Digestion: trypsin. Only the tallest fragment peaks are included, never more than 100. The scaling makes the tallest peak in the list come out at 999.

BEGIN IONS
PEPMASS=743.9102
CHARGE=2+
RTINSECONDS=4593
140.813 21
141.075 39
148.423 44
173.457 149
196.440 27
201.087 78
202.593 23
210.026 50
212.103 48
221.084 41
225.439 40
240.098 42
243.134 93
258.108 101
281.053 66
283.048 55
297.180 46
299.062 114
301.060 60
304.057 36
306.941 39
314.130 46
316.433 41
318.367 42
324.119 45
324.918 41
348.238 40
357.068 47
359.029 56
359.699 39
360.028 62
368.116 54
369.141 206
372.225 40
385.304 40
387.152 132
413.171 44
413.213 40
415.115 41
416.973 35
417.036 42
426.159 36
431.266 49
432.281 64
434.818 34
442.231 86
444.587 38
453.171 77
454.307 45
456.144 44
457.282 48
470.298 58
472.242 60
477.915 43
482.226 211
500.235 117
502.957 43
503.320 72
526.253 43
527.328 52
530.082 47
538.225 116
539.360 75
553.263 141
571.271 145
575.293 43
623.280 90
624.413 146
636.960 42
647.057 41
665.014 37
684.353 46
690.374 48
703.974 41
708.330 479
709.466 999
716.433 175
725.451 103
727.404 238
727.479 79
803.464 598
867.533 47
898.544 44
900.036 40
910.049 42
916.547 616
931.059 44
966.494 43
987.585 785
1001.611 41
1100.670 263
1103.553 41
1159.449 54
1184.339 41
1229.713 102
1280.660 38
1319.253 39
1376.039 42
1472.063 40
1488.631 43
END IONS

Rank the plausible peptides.
EGAELAISNVATALK
Probability: 99%

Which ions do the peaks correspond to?
internal AE 201.09, b3-H2O 240.10, internal EL 243.13, b3 258.11, b4-H2O 369.14, b4 387.15, y4 432.28, a5 472.24, b5-H2O 482.23, b5 500.24, y5 503.32, b6-H2O 553.26, b6 571.27, b7 684.35, y7 716.43, y8 803.46, y9-H2O 898.54, y9 916.55, b10-H2O 966.49, y10 987.59, y11 1100.67, y12 1229.71

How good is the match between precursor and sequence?
Theory gives m/z 743.9092; the error is then +1.3 ppm.

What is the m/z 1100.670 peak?
The peak at m/z 1100.670 is the ion y11, which here means the last 11 residues (LAISNVATALK), charge 1+.